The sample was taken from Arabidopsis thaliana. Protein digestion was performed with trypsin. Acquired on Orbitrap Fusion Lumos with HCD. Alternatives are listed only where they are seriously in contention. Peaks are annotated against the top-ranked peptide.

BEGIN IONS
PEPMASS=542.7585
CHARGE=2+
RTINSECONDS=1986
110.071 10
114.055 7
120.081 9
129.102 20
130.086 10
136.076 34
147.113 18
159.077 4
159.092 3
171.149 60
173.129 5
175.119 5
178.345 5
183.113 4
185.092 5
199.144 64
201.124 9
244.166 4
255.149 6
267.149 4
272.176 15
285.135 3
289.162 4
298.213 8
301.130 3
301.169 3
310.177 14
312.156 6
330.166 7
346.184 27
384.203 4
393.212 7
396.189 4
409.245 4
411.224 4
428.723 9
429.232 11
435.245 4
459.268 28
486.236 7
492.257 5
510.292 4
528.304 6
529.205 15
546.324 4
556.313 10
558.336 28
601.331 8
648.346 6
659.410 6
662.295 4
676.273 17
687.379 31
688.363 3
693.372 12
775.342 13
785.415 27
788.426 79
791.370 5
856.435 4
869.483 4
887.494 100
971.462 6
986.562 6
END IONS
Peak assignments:
| m/z | ion |
|---|---|
| 147.113 | y1+ |
| 310.177 | y2+ |
| 409.245 | y3+ |
| 556.313 | y4+ |
| 693.372 | y5+ |
| 856.435 | y6+ |
| 428.723 | y6++ |
| 971.462 | y7+ |
| 486.236 | y7++ |
| 114.055 | b1+ |
| 529.205 | b4+ |
| 676.273 | b5+ |
| 775.342 | b6+ |
| 129.102 | y1-H2O+ |
| 130.086 | y1-NH3+ |
| 384.203 | internal-HFV |
| 110.071 | immonium H |
| 120.081 | immonium F |
| 136.076 | immonium Y |
Peptide call: [Acetyl]-ADYHFVYK (99%)
Matched intensity: 26%
Bond coverage: 7 of 7
Measured neutral mass: 1083.502 Da
Likely also present: VVVTEVLGGGR (2+), giving y1+ 175.119, b2+ 199.144, y3+ 289.162, b3+ 298.213, y4+ 346.184, y5+ 459.268, b5+ 528.304, y6+ 558.336, y7+ 687.379, y8+ 788.426, y9+ 887.494, y10+ 986.562